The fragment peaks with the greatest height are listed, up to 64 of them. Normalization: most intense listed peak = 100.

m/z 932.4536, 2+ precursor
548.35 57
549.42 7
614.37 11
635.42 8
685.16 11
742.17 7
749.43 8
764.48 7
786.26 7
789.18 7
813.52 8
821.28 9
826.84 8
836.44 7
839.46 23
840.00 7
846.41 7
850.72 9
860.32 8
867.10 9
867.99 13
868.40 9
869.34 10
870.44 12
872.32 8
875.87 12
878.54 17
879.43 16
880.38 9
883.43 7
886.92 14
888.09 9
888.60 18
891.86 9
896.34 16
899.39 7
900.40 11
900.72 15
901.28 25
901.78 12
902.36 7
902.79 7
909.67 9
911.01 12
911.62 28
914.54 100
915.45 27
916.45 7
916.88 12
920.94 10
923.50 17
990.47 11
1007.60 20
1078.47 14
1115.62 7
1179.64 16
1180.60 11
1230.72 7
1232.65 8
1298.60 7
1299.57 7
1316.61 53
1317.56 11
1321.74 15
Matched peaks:
548.35: y2
549.42: y2 M+1
614.37: b7
635.42: y3
749.43: y4
786.26: b9
839.46: y14(2+) or b10-H2O
867.99: y15(2+)
878.54: y5
923.50: prec-H2O(2+)
1007.60: y6
1078.47: y7
1115.62: b12
1179.64: y8
1180.60: y8 M+1
1232.65: y9-H2O
1298.60: b14-H2O
1316.61: b14
1317.56: b14 M+1
1321.74: y10
Plausible peptides:
1) [Acetyl]-SGNGNAAATAEENSPK[TMTpro] | 99%
Modifications: acetylation on the N-terminus and a TMTpro tag on K16
Formula: C69[13C]7H123N21[15N]2O31
Monoisotopic mass: 1862.8931 Da
Precursor error: -0.2 ppm
Explained intensity: 37%
Bonds covered: 10 of 15
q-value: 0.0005
Precursor neutral mass: 1862.893 Da
Residues whose order the peaks leave open: G2-A6, P15-K16

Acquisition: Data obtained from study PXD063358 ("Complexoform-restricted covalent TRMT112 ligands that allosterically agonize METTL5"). Origin (species): Homo sapiens. Recorded for this sample: strain: Ramos; material: cells; extract: streptavidin enrichment of probe-labelled proteins (protein-directed ABPP); method: TMT multiplex, MS3, Orbitrap; multiplexed conditions: DMSO or competitors FWG-1A, FWG-1B, FWG-2A, FWG-2B (50 µM, 3 h) followed by alkyne probes FWG-3A, FWG-3B, FWG-4A, FWG-4B (10 µM, 1 h); fraction: 02. The peptides result from digestion with trypsin. Ion dissociation was performed by CID. MS2 resolution: low (0.5 m/z tolerance).